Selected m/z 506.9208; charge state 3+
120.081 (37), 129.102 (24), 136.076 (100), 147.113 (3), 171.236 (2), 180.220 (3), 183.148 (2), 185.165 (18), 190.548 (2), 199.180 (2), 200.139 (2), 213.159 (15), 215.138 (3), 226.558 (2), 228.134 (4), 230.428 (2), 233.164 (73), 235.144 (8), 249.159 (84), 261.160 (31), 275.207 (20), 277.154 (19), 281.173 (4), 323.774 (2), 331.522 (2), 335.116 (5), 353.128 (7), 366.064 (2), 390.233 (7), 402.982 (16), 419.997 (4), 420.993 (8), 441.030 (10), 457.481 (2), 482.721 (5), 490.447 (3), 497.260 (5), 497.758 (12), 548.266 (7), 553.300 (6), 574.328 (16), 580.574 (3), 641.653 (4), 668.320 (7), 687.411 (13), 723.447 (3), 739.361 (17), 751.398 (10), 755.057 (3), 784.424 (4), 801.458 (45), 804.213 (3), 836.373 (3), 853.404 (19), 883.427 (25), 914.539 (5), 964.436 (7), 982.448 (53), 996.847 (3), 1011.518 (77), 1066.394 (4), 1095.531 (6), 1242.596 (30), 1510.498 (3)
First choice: YIFLENADYDKK, secure, 99%
Chemical formula: C71H103N15O22 | Cleavages seen: 10 of 11 | Precursor neutral mass: 1517.741 Da
Peak labels:
120.081 37 immonium F
129.102 24 y1-H2O
136.076 100 immonium Y
147.113 3 y1
171.236 2 n/a
180.220 3 n/a
183.148 2 n/a
185.165 18 n/a
190.548 2 n/a
199.180 2 n/a
200.139 2 n/a
213.159 15 n/a
215.138 3 n/a
226.558 2 n/a
228.134 4 n/a
230.428 2 n/a
233.164 73 internal IF-CO
235.144 8 n/a
249.159 84 a2
261.160 31 internal IF
275.207 20 y2
277.154 19 b2
281.173 4 n/a
323.774 2 n/a
331.522 2 n/a
335.116 5 n/a
353.128 7 n/a
366.064 2 n/a
390.233 7 y3
402.982 16 n/a
419.997 4 n/a
420.993 8 n/a
441.030 10 n/a
457.481 2 n/a
482.721 5 y8-H2O++
490.447 3 n/a
497.260 5 n/a
497.758 12 n/a
548.266 7 y9++
553.300 6 y4
574.328 16 n/a
580.574 3 n/a
641.653 4 n/a
668.320 7 y5
687.411 13 n/a
723.447 3 n/a
739.361 17 y6
751.398 10 n/a
755.057 3 n/a
784.424 4 n/a
801.458 45 n/a
804.213 3 n/a
836.373 3 y7-NH3
853.404 19 y7
883.427 25 n/a
914.539 5 n/a
964.436 7 y8-H2O
982.448 53 y8
996.847 3 n/a
1011.518 77 n/a
1066.394 4 n/a
1095.531 6 y9
1242.596 30 y10
1510.498 3 n/a

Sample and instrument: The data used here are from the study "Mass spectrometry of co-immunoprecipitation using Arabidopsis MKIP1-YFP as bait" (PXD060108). Organism of origin: Arabidopsis thaliana. Recorded for this sample: strain: Col-0; extract: anti-YFP co-immunoprecipitate. Peptides were generated by digestion with trypsin. Data were collected on Q Exactive. Fragment m/z values are singly charged equivalents where a charge could be assigned, and as recorded otherwise.